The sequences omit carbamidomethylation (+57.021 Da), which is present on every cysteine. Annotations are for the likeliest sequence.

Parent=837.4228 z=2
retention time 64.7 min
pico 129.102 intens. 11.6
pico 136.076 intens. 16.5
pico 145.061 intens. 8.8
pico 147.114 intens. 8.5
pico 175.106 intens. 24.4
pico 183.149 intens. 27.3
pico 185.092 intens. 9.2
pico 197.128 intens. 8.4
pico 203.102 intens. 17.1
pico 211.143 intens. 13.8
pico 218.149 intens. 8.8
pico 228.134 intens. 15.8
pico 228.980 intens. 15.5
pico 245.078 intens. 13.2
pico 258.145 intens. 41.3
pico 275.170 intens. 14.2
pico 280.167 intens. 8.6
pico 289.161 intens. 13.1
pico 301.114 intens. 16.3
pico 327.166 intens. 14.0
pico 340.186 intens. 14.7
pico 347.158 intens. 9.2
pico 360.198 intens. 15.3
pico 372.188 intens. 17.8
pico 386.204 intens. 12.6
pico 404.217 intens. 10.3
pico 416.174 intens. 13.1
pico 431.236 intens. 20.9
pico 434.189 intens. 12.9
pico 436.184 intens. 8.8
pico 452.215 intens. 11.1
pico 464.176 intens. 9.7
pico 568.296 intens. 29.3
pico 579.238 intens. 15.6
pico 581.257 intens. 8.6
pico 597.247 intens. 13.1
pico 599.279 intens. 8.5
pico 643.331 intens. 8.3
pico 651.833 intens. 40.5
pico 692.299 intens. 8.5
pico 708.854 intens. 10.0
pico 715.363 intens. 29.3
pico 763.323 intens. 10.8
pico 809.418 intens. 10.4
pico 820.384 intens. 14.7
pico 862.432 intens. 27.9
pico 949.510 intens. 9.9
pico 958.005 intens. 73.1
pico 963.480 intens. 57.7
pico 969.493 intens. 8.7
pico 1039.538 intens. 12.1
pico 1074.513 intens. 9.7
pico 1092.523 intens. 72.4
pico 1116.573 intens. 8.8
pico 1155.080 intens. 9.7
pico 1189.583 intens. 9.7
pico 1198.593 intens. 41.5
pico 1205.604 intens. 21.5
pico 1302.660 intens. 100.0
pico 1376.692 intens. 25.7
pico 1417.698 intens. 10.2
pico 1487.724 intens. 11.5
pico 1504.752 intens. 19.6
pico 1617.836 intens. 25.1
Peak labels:
y3 +GGR 289.16
y4 +A 360.20
y5 +A 431.24
y6 +H 568.30
y7 +F 715.36
y8 +F 862.43
y9 +T 963.48
y10 +E 1092.52
y11 +I 1205.60
y12 +P 1302.66
y12²⁺ 651.83
y13²⁺ +N 708.85
b2 +SG 145.06
b3 +L 258.15
b4 +N 372.19
y10-H2O 1074.51
b5-NH3 452.22
internal PI-CO 183.15
internal PI 211.14
internal LN 228.13
internal PIE 340.19
Best hit: SGLNPIETFFHAAGGR, 0.99
Elemental formula: C75H112N22O22
Theoretical neutral mass: 1672.8322 Da
Intensity explained: 49%
Cleavages seen: 12 of 15
Residues whose order the peaks leave open: S1-G2, G14-R16

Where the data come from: Recorded for this sample: organism: Metallosphaera javensis; material: whole cells; treatment: none (host monoculture). Protease used: trypsin. The mass spectrometer used was Orbitrap Exploris 480, with HCD as the fragmentation method.